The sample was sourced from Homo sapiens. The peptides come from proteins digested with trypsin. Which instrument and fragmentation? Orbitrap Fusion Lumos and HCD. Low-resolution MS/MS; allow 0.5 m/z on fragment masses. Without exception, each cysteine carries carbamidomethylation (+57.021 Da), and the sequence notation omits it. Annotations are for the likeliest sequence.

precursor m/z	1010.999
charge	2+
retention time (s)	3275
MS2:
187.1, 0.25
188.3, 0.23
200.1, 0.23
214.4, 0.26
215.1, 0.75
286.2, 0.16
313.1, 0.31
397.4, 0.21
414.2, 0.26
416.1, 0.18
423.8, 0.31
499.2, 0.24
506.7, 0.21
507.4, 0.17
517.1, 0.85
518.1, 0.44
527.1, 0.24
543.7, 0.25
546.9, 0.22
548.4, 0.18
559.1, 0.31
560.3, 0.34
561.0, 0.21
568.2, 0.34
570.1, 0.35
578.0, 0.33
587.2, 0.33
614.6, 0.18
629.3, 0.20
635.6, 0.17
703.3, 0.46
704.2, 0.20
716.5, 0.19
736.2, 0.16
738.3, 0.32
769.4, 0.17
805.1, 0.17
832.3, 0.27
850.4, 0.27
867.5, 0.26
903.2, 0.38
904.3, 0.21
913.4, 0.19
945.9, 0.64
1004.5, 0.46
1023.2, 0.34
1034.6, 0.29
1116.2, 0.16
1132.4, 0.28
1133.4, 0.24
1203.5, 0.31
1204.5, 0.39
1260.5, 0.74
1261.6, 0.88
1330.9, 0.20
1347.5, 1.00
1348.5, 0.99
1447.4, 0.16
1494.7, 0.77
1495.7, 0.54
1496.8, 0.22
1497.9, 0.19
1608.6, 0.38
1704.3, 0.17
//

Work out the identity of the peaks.
517.1	y7
703.3	y9 +GE
832.3	y10 +E
903.2	y11 +A
1004.5	y12 +T
1132.4	y13 +Q
1203.5	y14 +A
1260.5	y15 +G
1347.5	y16 +S
1494.7	y17 +F
215.1	b2 +TL
286.2	b3 +A
414.2	b4 +Q
527.1	b5 +L
200.1	y2-H2O
187.1	a2
499.2	y7-H2O or a5
704.2	y9 13C
904.3	y11 13C
1133.4	y13 13C
1348.5	y16 13C
1495.7	y17 13C

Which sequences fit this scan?
TLAQLFSGAQTAEGEGAGGGAK (99%)

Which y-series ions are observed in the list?
y7, y9, y10, y11, y12, y13, y14, y15, y16 and y17.